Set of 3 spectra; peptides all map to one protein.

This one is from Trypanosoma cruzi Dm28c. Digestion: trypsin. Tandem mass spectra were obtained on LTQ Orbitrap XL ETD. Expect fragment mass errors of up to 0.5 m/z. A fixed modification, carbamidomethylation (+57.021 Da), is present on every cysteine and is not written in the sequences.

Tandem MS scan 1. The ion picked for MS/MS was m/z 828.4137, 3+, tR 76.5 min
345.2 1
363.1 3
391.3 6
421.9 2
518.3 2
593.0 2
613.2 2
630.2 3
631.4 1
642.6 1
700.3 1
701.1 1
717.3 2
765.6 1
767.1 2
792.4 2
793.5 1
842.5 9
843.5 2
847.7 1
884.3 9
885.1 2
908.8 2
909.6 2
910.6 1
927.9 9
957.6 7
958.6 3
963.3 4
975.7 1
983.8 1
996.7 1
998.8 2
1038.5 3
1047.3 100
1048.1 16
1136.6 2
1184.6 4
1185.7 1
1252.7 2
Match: (ac)-SNFPAASPSIWVGGLDPNLNEQK [99%]
Annotation:
1047.3: y20 2+
927.9: y17 2+
842.5: y7
884.3: y16 2+
957.6: y8
391.3: b3
1184.6: y11
963.3: y18 2+
958.6: y8 isotope
363.1: a3
630.2: b6
998.8: y19 2+
593.0: y11 2+
843.5: y7 isotope
1185.7: y11 isotope

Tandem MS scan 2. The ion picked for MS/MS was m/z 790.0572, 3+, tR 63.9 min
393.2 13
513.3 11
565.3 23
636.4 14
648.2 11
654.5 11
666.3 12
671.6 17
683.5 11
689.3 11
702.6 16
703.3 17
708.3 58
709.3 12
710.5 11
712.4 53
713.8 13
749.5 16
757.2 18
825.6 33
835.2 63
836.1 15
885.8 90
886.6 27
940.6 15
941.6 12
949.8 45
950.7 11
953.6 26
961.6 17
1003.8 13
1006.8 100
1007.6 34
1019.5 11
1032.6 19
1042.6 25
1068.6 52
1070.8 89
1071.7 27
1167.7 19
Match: DLGANQTVGFAYVAYATHEAAAK [99%]
Annotation:
1006.8: y19 2+
885.8: y17 2+
1070.8: y21 2+
835.2: y16 2+
949.8: y18 2+
1032.6: y10
757.2: y14 2+
961.6: y9
671.6: y19 3+
940.6: b18 2+ or y18-H2O 2+
683.5: y13 2+
648.2: y12 2+

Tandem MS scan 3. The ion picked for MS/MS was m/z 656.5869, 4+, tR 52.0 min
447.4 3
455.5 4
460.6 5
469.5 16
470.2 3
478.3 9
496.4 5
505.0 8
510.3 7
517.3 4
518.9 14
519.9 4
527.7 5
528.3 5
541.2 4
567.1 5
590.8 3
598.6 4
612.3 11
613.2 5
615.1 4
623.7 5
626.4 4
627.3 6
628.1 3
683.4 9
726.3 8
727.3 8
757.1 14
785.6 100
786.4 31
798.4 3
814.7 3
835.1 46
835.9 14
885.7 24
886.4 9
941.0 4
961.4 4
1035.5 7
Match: VRDLGANQTVGFAYVAYATHEAAAK [99%]
Annotation:
785.6: y15 2+
835.1: y16 2+
885.7: y17 2+
757.1: y14 2+
612.3: b6
478.3: b9 2+
683.4: y13 2+
726.3: b7
505.0: y14 3+
613.2: b6 isotope
626.4: y6
541.2: b5
961.4: y9
798.4: y8

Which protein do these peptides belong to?
Polyadenylate-binding protein (TCDM_00069, V5DUJ1).

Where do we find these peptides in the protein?
SNFPAASPSIWVGGLDPNLNEQK (2-24), VRDLGANQTVGFAYVAYATHEAAAK (215-239), DLGANQTVGFAYVAYATHEAAAK (217-239).

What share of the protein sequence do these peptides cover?
48 of 550 residues, which is 9%.